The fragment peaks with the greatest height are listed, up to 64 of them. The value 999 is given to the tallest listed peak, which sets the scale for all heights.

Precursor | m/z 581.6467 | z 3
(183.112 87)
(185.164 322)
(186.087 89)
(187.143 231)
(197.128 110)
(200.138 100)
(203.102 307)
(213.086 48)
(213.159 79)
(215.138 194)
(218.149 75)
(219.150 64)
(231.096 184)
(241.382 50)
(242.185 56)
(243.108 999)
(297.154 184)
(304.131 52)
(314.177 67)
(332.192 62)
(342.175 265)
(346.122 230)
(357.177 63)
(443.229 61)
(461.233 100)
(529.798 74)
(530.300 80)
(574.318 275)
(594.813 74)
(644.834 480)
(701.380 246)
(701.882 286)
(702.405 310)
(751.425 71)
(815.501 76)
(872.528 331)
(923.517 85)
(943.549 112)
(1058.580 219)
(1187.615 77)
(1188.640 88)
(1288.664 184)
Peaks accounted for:
218.149  y_2 +AK
332.192  y_3 +N
461.233  y_4 +E
574.318  y_5 +L
702.405  y_6 +K
815.501  y_7 +L
872.528  y_8 +G
943.549  y_9 +A
1058.580  y_10 +D
529.798  y_10++
1187.615  y_11 +E
1288.664  y_12 +T
644.834  y_12++
701.380  y_13++ +I
243.108  b_3 +GGQ
342.175  b_4 +V
200.138  y_2-H2O
443.229  y_4-H2O
185.164  internal VI-CO
186.087  internal GQ
187.143  internal IT-CO
197.128  internal IT-H2O
203.102  internal TE-CO
213.086  internal TE-H2O
213.159  internal VI
215.138  internal IT
231.096  internal TE
242.185  internal LK
346.122  internal TED
357.177  internal LEN
530.300  y_10++ M+1
701.882  y_13++ M+1
Candidate: GGQVITEDAGLKLENAK - 99%
Modified residues: none
Elemental formula: C74H127N21O27
Theoretical neutral mass: 1741.9210 Da
Bond coverage: 13 of 16
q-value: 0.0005
Peptide ends: one end was not made by the enzyme
Order not shown by the fragments: G1-Q3, A16-K17

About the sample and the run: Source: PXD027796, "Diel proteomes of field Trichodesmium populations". For digestion, trypsin was used. Instrument: Q Exactive HF.